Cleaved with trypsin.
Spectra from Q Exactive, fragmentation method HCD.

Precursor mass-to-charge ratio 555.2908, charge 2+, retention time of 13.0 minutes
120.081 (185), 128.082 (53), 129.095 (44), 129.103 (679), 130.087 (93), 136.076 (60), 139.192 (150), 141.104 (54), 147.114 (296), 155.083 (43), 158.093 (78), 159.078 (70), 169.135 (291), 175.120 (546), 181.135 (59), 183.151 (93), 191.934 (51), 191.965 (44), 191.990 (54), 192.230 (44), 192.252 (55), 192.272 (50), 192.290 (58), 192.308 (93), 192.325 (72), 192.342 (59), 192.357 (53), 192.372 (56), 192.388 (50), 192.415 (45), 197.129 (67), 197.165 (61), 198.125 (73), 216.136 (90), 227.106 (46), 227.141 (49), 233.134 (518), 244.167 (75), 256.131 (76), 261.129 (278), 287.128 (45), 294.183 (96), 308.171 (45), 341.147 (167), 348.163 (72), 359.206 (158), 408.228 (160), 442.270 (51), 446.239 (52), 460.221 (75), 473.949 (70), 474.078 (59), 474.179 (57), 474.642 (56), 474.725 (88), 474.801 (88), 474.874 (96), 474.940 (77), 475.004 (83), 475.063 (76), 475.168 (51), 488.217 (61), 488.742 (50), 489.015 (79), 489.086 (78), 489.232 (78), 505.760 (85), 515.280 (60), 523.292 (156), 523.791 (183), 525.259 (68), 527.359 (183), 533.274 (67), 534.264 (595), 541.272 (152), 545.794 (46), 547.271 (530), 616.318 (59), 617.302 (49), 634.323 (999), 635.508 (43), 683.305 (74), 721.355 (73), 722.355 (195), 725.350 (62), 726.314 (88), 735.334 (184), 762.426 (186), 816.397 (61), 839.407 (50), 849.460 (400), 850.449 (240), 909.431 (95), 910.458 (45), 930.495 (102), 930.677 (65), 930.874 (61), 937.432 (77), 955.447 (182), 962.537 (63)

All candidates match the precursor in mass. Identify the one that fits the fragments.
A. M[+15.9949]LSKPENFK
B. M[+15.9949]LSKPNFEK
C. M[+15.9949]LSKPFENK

A, peptide M[+15.9949]LSKPENFK.

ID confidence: high
Fragment ions:
y1 147.11
y2 294.18
y3 408.23
y5 634.32
y6 762.43
y7 849.46
y8 962.54
b2 261.13
b3 348.16
b7 816.40
y1-H2O 129.10
y1-NH3 130.09
y5-H2O 616.32
y5-NH3 617.30
b2-CH4SO 197.13
a2 233.13
precursor-CH4SO++ 523.29
internal PEN 341.15
internal PENF 488.22
immonium F 120.08
precursor-CH4SO++ M+1 523.79